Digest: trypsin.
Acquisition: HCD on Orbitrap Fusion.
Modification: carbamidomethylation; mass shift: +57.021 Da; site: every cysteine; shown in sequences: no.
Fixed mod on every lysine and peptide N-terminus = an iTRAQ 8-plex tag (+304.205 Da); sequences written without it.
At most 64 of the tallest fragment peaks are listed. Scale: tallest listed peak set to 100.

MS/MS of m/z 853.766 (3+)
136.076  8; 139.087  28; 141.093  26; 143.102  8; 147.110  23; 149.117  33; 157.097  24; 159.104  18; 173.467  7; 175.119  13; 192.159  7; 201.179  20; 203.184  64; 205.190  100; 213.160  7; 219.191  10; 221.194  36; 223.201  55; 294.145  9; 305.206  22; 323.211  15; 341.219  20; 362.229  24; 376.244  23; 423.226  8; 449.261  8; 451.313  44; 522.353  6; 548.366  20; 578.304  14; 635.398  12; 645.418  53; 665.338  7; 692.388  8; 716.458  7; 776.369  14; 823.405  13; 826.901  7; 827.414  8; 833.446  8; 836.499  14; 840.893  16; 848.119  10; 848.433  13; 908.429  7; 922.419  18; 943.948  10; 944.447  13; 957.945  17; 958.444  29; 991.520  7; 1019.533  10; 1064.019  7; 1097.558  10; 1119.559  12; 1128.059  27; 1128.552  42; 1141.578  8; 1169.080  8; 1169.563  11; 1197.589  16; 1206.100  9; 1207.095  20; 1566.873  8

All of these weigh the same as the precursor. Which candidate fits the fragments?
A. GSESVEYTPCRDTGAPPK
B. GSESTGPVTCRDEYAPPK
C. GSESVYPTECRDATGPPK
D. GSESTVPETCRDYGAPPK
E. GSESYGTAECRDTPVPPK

Selected: B, GSESTGPVTCRDEYAPPK. Matched b and y ions per candidate: 12 for A, 15 for B, 10 for C, 12 for D and 10 for E.

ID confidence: high, 99%
Peak annotations: [(136.076, "immonium Y"), (323.211, "y3++"), (362.229, "b1"), (449.261, "b2"), (451.313, "y1"), (548.366, "y2"), (578.304, "b3"), (645.418, "y3"), (665.338, "b4"), (716.458, "y4"), (776.369, "b12++"), (823.405, "b6"), (840.893, "b13++"), (922.419, "b14++"), (957.945, "b15++"), (958.444, "b15++ isotope"), (991.520, "y6-NH3"), (1019.533, "b8")]